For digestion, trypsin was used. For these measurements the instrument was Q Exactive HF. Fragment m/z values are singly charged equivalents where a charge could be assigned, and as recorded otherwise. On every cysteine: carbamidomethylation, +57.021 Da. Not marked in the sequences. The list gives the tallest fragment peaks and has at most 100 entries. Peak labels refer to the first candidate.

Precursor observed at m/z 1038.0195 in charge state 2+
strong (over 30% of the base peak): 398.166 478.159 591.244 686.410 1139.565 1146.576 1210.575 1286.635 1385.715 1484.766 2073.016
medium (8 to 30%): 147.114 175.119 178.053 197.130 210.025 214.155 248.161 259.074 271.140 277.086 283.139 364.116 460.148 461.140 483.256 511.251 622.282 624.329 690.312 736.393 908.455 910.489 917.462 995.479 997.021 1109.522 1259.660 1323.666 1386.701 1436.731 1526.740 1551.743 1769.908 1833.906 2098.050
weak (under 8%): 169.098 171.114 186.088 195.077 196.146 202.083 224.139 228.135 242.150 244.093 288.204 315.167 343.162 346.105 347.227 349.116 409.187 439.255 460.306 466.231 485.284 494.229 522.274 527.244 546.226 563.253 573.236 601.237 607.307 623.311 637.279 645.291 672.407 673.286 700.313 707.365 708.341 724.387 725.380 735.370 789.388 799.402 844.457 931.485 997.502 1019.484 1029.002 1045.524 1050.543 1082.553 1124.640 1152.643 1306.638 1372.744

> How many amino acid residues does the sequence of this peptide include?
Length: 19 residues.

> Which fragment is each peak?
y(1) 175.119
y(3) 409.187
y(4) 522.274
y(5) 623.311
y(6) 736.393
y(8) 908.455
y(9) 995.479
y(10) 1109.522
y(11) 1210.575
y(12) 1323.666
y(13) 1436.731
y(14) 1551.743
y(17) 1833.906
y(17)^2 917.462
b(2) 242.150
y(6)-CH4SO 672.407
y(8)-CH4SO 844.457
y(9)-CH4SO 931.485
y(10)-CH4SO 1045.524
y(11)-CH4SO 1146.576
y(12)-CH4SO 1259.660
y(12)-NH3 1306.638
y(13)-CH4SO 1372.744
y(17)-CH4SO 1769.908
b(2)-H2O 224.139
b(6)-NH3 622.282
b(7)-NH3 735.370
a(2) 214.155
precursor-H2O^2 1029.002
PAN internal 283.139
NDL internal 343.162
PAND internal 398.166
PANDL internal 511.251

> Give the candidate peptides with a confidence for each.
QLPANDLITNSGDLTIM[Oxidation]SR
How sure: fairly high, 90%

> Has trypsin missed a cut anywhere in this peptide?
None.

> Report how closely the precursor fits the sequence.
Theory gives m/z 1038.0255; the error is then -5.8 ppm.